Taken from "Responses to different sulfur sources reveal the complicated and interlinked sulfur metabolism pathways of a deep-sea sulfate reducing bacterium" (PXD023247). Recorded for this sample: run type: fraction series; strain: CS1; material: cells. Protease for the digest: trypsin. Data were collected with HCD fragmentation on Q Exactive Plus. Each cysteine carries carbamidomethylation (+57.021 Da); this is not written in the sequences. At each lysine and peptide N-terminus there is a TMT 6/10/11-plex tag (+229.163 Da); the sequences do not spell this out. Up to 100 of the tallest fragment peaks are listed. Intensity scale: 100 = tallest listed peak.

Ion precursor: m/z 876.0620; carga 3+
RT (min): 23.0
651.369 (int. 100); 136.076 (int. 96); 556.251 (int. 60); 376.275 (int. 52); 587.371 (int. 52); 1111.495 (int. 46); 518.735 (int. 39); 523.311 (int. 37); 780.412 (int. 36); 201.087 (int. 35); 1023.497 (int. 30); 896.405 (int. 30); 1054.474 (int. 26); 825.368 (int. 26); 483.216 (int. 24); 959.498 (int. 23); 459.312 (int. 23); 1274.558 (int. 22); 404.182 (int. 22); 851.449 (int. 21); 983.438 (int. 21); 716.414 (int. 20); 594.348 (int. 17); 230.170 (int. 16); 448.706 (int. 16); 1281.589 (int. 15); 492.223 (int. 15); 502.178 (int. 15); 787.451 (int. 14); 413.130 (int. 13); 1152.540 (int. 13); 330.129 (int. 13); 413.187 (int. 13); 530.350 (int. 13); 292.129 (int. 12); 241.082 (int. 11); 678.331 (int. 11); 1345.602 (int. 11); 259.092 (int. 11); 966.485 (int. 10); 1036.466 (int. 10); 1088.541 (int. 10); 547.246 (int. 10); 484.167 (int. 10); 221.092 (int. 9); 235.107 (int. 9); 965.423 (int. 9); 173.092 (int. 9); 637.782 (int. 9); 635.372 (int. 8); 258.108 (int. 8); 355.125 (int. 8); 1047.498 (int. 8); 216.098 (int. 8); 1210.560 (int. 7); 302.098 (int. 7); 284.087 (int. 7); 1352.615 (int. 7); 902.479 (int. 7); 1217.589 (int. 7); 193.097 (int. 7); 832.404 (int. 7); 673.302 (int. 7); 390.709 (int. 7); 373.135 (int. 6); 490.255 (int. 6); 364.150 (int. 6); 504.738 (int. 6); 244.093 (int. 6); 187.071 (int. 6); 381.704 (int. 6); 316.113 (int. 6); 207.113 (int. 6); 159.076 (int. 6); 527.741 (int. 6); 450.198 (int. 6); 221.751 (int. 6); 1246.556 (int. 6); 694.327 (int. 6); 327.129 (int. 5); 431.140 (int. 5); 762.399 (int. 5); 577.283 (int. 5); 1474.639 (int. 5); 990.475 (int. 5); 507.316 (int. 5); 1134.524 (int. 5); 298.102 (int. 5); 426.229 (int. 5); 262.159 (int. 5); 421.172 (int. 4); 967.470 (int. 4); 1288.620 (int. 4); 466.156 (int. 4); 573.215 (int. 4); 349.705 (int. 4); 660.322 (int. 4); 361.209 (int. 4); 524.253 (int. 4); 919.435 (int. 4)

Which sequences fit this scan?
MESTM[+15.9949]ASAGYAEEGDAEGAM[+15.9949]K
Confidence in the match: 99%

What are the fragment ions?
immonium Y	136.08
int. AS	159.08
int. AE-28	173.09
int. EG	187.07
int. GY-28	193.10
int. AE	201.09
int. YA-28	207.11
int. SAG	216.10
int. GY	221.09
intact tag	230.17
int. YA	235.11
int. EE-18	241.08
int. GDA	244.09
int. AEG	258.11
int. EE	259.09
y(2)^2	262.16
int. EGD-18	284.09
int. AGY	292.13
int. EEG-18	298.10
int. EGD	302.10
int. EEG	316.11
int. AEE	330.13
b(1)	361.21
int. YAE	364.15
int. EGDA	373.14
y(1)	376.28
y(5)-18^2	381.70
y(5)^2	390.71
int. GYAE	421.17
y(6)^2	426.23
int. EEGD	431.14
y(2)-64	459.31
b(2)	490.26
y(2)	523.31
y(3)-64	530.35
b(3)	577.28
y(4)-64	587.37
y(3)	594.35
y(4)	651.37
b(4)-18	660.32
b(4)	678.33
y(5)-64	716.41
y(5)-18	762.40
y(5)	780.41
y(6)-64	787.45
b(5)	825.37
b(6)-64	832.40
y(6)	851.45
b(6)	896.41
y(7)-64	902.48
b(7)-64	919.44
y(8)-64	959.50
b(7)-18	965.42
b(7)	983.44
b(8)-64	990.48
y(8)	1023.50
b(8)-18	1036.47
b(9)-64	1047.50
b(8)	1054.47
y(9)-64	1088.54
b(9)	1111.50
y(9)-18	1134.52
y(9)	1152.54
b(10)-64	1210.56
y(10)-64	1217.59
a(10)	1246.56
b(10)	1274.56
y(10)	1281.59
y(11)-64	1288.62
b(11)	1345.60
y(11)	1352.62
b(12)	1474.64

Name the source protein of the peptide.
Response regulatory domain-containing protein (DQK91_19360, A0A6P1ZCV0), residues 121 to 141 (shared; other genes: 1).

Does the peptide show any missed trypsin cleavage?
Count: 0.

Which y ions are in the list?
y1, y2, y3, y4, y5, y6, y8, y9, y10 and y11.

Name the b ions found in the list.
b1, b2, b3, b4, b5, b6, b7, b8, b9, b10, b11 and b12.